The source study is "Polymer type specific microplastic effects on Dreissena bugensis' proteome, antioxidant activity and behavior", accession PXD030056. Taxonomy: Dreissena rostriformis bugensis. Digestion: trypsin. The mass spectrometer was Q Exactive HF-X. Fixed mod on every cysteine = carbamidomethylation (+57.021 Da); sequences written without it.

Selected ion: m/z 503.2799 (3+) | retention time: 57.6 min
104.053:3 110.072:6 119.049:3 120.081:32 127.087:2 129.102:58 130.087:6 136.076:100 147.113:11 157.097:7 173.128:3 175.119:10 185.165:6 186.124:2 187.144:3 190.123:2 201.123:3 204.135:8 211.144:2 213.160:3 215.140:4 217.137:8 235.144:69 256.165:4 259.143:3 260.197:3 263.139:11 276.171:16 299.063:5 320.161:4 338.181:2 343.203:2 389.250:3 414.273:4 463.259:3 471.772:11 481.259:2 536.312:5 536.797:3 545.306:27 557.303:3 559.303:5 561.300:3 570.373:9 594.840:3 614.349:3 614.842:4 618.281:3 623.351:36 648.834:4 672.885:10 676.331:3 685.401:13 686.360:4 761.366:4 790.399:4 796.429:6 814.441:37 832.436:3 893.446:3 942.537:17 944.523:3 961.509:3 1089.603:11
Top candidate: YVGVFKEDRPLGK
Confidence in the match: 99%
Chemical formula: C70H110N18O19 | Calculated mass: 1506.8195 Da | Explained intensity: 81% | Bonds covered: 11 of 12 | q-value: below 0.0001 | Measured neutral mass: 1506.818 Da | Order taken from the database: P10-L11
Ion assignments: y1 (147.11), y2 (204.14), y4 (414.27), y5 (570.37), y6 (685.40), y6^2+ (343.20), y7 (814.44), y8 (942.54), y8^2+ (471.77), y9 (1089.60), y9^2+ (545.31), y10^2+ (594.84), y11^2+ (623.35), y12^2+ (672.89), b2 (263.14), b3 (320.16), y1-H2O (129.10), y1-NH3 (130.09), y2-H2O (186.12), y7-H2O (796.43), y8-NH3^2+ (463.26), y9-NH3^2+ (536.80), y11-H2O^2+ (614.35), y11-NH3^2+ (614.84), a2 (235.14), internal VG (157.10), internal PL (211.14), internal VGV (256.17), internal FK (276.17), imm. F (120.08), imm. Y (136.08)